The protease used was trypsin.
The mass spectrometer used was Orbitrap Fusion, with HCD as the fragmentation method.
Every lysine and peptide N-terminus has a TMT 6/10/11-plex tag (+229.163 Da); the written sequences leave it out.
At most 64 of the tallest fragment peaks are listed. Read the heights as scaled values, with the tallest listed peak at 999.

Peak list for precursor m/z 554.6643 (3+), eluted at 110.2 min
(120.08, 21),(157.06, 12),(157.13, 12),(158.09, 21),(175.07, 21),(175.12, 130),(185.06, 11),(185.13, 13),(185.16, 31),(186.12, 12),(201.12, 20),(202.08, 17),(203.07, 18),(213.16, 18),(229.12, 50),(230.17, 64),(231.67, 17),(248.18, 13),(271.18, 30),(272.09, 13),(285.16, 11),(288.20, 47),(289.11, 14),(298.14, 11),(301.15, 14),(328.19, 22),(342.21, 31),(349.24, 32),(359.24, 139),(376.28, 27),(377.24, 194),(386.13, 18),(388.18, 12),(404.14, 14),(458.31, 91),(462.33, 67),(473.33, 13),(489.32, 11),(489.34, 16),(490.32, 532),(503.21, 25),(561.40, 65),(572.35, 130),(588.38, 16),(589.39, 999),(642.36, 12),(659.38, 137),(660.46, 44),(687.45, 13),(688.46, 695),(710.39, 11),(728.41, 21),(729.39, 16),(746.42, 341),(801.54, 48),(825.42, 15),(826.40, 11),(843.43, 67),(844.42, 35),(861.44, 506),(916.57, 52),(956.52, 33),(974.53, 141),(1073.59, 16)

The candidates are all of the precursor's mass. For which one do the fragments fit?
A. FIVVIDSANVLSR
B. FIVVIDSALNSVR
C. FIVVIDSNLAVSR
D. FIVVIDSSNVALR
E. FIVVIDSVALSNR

FIVVIDSSNVALR, choice D. Count the b and y ions that match: 12 for A, 12 for B, 12 for C, 16 for D and 12 for E.

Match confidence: 99%
Peak identities:
175.12: y1+
288.20: y2+
359.24: y3+
458.31: y4+
572.35: y5+
659.38: y6+
746.42: y7+
861.44: y8+
974.53: y9+
1073.59: y10+
377.24: b1+
490.32: b2+
589.39: b3+
688.46: b4+
801.54: b5+
916.57: b6+
158.09: y1-NH3+
271.18: y2-NH3+
342.21: y3-NH3+
642.36: y6-NH3+
728.41: y7-H2O+
729.39: y7-NH3+
843.43: y8-H2O+
844.42: y8-NH3+
956.52: y9-H2O+
349.24: a1+
462.33: a2+
561.40: a3+
660.46: a4+
157.06: internal SS-H2O
157.13: internal AL-CO
175.07: internal SS
185.06: internal DS-H2O
185.13: internal AL
185.16: internal IV-CO
201.12: internal ID-CO
202.08: internal SN
203.07: internal DS
213.16: internal IV
229.12: internal ID
285.16: internal NVA
289.11: internal SSN
301.15: internal SNV
328.19: internal VID
388.18: internal SSNV
404.14: internal DSSN
120.08: immonium F
230.17: intact tag